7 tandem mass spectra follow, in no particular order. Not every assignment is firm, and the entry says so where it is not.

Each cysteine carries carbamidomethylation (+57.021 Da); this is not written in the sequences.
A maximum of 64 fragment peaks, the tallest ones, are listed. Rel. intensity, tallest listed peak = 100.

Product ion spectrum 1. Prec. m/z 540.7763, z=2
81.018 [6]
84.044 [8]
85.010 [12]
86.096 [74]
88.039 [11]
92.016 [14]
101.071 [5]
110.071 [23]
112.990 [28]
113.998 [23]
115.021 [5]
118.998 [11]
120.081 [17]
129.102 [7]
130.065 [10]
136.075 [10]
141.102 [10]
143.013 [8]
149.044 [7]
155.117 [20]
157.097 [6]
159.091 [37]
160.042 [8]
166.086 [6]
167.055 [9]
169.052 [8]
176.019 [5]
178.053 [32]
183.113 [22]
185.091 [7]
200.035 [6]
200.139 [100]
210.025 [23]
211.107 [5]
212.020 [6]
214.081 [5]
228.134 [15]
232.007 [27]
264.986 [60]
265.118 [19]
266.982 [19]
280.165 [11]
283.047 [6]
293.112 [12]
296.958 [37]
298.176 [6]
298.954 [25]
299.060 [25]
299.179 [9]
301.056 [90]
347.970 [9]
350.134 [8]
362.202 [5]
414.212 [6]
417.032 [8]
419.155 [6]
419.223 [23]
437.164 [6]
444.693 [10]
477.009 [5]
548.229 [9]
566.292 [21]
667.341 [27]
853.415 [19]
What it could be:
1. NLWTFGGGTK, fairly high, 85%
Backbone bonds with an ion: 5 of 9
Peak identities:
m/z 86.096: Imm-L/I
m/z 120.081: Imm-F
m/z 129.102: y1-H2O
m/z 159.091: Imm-W
m/z 200.139: a2
m/z 211.107: b2-NH3
m/z 228.134: b2
m/z 362.202: y4
m/z 414.212: b3
m/z 419.223: y5
m/z 566.292: y6
m/z 667.341: y7
m/z 853.415: y8

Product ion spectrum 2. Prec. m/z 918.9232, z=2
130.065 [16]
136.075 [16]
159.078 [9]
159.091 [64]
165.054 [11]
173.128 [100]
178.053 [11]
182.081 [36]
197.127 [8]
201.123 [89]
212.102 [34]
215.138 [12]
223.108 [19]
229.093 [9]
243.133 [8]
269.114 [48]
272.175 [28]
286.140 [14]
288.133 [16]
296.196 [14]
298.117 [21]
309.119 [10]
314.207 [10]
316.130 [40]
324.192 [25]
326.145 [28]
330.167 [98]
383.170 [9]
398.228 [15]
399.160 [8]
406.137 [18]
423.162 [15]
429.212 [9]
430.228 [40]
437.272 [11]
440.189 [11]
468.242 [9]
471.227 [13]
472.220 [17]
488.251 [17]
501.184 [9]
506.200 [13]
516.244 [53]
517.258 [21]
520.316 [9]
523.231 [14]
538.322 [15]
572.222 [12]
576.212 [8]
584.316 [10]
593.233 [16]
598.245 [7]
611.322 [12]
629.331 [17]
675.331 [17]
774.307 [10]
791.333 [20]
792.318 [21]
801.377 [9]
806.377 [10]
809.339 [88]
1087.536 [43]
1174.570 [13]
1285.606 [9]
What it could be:
1. SLEWIGDINPNNGGTSY, high, 99%
Backbone bonds with an ion: 9 of 16
Peak identities:
m/z 136.075: Imm-Y
m/z 159.078: int. GT
m/z 159.091: Imm-W
m/z 173.128: a2
m/z 182.081: y1
m/z 201.123: b2
m/z 212.102: int. NP
m/z 215.138: int. LE-CO
m/z 229.093: int. NN
m/z 243.133: int. LE
m/z 269.114: y2
m/z 286.140: int. IGD
m/z 288.133: int. EW-CO
m/z 298.117: int. EW-H2O
m/z 316.130: int. EW
m/z 326.145: int. NPN
m/z 330.167: b3
m/z 383.170: int. PNNG
m/z 429.212: int. LEW
m/z 440.189: int. NPNN
m/z 472.220: int. WIGD
m/z 488.251: a4
m/z 516.244: b4
m/z 598.245: y6
m/z 611.322: b5-H2O
m/z 629.331: b5
m/z 791.333: y8-H2O
m/z 792.318: y8-NH3
m/z 801.377: b7
m/z 809.339: y8

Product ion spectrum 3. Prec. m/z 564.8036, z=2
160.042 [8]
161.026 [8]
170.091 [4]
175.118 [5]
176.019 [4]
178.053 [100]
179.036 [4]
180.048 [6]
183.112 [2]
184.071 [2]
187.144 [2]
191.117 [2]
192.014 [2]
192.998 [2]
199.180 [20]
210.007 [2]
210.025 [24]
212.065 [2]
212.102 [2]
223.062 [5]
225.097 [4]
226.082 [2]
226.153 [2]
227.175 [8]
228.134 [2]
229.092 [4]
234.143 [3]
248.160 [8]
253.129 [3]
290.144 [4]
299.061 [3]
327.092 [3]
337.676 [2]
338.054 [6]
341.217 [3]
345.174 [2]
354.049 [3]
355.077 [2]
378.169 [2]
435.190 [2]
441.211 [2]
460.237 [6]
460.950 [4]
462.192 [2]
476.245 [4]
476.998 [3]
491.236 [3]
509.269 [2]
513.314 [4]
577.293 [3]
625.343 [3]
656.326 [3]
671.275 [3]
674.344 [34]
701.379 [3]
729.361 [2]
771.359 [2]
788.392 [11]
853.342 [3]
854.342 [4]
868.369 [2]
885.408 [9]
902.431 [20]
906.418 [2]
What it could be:
1. LLNNPTNQSK, high, 99%
Backbone bonds with an ion: 6 of 9 | Species: Mus musculus
Peak identities:
m/z 199.180: a2
m/z 227.175: b2
m/z 234.143: y2
m/z 337.676: y6²⁺
m/z 341.217: b3
m/z 345.174: y3-NH3
m/z 441.211: int. PTNQ
m/z 476.245: y4
m/z 577.293: y5
m/z 674.344: y6
m/z 771.359: y7-NH3
m/z 788.392: y7
m/z 885.408: y8-NH3
m/z 902.431: y8

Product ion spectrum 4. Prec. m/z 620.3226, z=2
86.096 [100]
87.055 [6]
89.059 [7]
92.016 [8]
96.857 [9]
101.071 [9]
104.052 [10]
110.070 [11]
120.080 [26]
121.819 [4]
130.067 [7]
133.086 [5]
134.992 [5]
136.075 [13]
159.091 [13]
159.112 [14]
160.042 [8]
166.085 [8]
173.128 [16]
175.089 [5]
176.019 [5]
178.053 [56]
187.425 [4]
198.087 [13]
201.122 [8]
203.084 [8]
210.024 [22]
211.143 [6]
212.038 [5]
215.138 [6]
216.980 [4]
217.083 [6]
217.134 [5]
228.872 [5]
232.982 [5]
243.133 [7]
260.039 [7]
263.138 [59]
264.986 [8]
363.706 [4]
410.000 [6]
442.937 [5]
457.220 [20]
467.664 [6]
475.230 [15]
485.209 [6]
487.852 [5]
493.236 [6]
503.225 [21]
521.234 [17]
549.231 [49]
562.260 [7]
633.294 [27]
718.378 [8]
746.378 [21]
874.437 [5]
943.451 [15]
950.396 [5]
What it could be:
1. RFEEALQSIF, medium, 80%
Peak identities:
m/z 86.096: Imm-L/I
m/z 101.071: Imm-Q
m/z 120.080: Imm-F
m/z 166.085: y1
m/z 562.260: b4
m/z 633.294: b5
m/z 718.378: a6
m/z 746.378: b6
m/z 874.437: b7
m/z 943.451: b8-H2O

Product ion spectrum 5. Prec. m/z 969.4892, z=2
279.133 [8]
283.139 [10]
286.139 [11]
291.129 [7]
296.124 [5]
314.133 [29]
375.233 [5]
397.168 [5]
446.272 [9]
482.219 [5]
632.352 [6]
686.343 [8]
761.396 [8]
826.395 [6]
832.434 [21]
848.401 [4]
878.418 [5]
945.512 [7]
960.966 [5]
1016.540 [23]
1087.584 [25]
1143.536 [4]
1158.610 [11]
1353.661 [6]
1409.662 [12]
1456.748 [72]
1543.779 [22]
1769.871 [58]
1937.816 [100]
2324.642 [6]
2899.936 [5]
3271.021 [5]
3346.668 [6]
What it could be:
1. PAPESPSNAAALAEWASIR, high, 99%
Backbone bonds with an ion: 12 of 18 | Species: Mus musculus
Peak identities:
m/z 296.124: int. PES-H2O
m/z 314.133: int. PES
m/z 375.233: y3
m/z 446.272: y4
m/z 482.219: b5
m/z 632.352: y5
m/z 761.396: y6
m/z 832.434: y7
m/z 945.512: y8
m/z 960.966: p-NH3²⁺
m/z 1016.540: y9
m/z 1087.584: y10
m/z 1158.610: y11
m/z 1456.748: y14
m/z 1543.779: y15
m/z 1769.871: y17

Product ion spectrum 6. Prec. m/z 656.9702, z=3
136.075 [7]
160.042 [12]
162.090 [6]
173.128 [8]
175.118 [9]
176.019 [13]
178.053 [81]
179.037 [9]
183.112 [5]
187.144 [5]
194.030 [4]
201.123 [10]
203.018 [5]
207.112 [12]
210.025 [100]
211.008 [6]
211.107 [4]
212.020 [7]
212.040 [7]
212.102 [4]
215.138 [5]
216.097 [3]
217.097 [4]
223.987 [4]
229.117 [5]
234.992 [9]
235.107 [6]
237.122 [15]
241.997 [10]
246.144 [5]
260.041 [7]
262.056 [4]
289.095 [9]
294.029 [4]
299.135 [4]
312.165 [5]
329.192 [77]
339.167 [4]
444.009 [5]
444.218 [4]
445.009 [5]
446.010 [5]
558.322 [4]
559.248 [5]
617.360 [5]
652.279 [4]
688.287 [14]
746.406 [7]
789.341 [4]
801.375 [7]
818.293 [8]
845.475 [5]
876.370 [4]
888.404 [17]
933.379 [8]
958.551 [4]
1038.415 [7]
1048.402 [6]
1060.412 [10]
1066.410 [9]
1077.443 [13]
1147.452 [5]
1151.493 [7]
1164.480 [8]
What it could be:
1. TYCQVSQTLSLEDDPGR, high, 99%
Backbone bonds with an ion: 8 of 16 | Species: Mus musculus
Peak identities:
m/z 136.075: Imm-Y
m/z 175.118: y1
m/z 237.122: a2
m/z 312.165: y3-NH3
m/z 329.192: y3
m/z 444.218: y4
m/z 559.248: y5
m/z 652.279: b5
m/z 688.287: y6
m/z 801.375: y7
m/z 888.404: y8
m/z 1151.493: b10-NH3

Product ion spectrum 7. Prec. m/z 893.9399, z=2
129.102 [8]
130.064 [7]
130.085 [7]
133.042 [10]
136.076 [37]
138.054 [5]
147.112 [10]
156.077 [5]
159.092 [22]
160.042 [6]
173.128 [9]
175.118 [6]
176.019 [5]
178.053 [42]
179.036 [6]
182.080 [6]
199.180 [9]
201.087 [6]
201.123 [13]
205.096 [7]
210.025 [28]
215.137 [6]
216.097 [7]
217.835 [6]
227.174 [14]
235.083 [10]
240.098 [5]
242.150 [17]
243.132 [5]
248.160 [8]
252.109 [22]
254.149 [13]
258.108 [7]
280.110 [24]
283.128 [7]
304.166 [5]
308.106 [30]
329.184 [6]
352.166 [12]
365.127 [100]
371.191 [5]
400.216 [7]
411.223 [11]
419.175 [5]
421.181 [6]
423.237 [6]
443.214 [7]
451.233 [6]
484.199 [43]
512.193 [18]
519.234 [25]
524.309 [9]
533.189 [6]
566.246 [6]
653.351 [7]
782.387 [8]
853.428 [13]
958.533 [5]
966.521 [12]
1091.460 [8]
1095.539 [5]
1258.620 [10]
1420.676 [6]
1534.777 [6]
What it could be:
1. ASLQEYEIAEELYTK, high, 99%
Backbone bonds with an ion: 10 of 14 | Species: Mus musculus
Peak identities:
m/z 129.102: y1-H2O
m/z 130.085: y1-NH3
m/z 136.076: Imm-Y
m/z 147.112: y1
m/z 248.160: y2
m/z 254.149: b3-H2O
m/z 400.216: b4
m/z 411.223: y3
m/z 524.309: y4
m/z 653.351: y5
m/z 782.387: y6
m/z 853.428: y7
m/z 966.521: y8
m/z 1258.620: y10

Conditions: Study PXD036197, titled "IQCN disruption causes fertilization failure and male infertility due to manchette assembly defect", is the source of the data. The analysed material came from Mus musculus. The study examines how loss of the IQ-motif protein IQCN causes sperm head defects and fertilization failure. Calmodulin was immunoprecipitated from testes of wild-type and Iqcn knockout mice (two per group) and co-precipitated proteins were quantified label-free by LC-MS to find calmodulin-binding proteins altered by IQCN loss. Peptides were produced with trypsin as the protease. Tandem mass spectra were obtained on Q Exactive HF. The software merged each recognised isotope cluster into one peak at charge 1.